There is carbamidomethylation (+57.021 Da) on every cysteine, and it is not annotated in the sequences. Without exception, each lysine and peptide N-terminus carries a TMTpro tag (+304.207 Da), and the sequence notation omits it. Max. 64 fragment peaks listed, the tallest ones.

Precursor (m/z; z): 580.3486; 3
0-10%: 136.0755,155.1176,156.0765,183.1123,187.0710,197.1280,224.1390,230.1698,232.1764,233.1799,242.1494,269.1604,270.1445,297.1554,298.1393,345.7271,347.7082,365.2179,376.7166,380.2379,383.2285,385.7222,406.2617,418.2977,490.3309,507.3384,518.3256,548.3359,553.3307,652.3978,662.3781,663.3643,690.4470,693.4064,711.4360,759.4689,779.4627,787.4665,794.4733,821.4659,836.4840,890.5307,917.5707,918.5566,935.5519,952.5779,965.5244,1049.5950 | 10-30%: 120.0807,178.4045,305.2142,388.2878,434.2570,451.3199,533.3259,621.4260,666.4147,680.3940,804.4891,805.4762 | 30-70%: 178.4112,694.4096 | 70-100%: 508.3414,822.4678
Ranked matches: {"EFLQINS(-18.01)LGK": "90%"}
Modifications: dehydration on S7 | Formula: C68[13C]14H133N15[15N]4O21 | Explained intensity: 61% | Bond coverage: 8 of 9 | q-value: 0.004
Peak assignments: 508.3414 -> y2+, 822.4678 -> b4+, 694.4096 -> b3+, 434.2570 -> b1+, 451.3199 -> y1+, 305.2142 -> cleaved tag, 804.4891 -> y5+, 666.4147 -> a3+, 621.4260 -> y3+, 120.0807 -> immonium F, 935.5519 -> b5+, 794.4733 -> a4+, 553.3307 -> a2+, 690.4470 -> y4+, 242.1494 -> internal-LQ, 490.3309 -> y2-H2O+, 297.1554 -> internal-INS(-18.01), 155.1176 -> internal-S(-18.01)L-CO, 787.4665 -> y5-NH3+, 1049.5950 -> b6+, 406.2617 -> a1+, 345.7271 -> y4++, 917.5707 -> y6+, 183.1123 -> internal-S(-18.01)L

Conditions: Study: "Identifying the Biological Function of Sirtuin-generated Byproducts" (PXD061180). Source organism: Homo sapiens. Conditions of this sample: strain: HCT116; material: cell lysate; extract: soluble fraction after 48-58 °C heat gradient; multiplexed treatments: water control, O-acetyl-ADP-ribose, ADP-ribose, nicotinamide, NAD, AMP (1 mM each). The proteins had been digested by trypsin. Fragmentation by HCD; spectra measured on Orbitrap Fusion Lumos.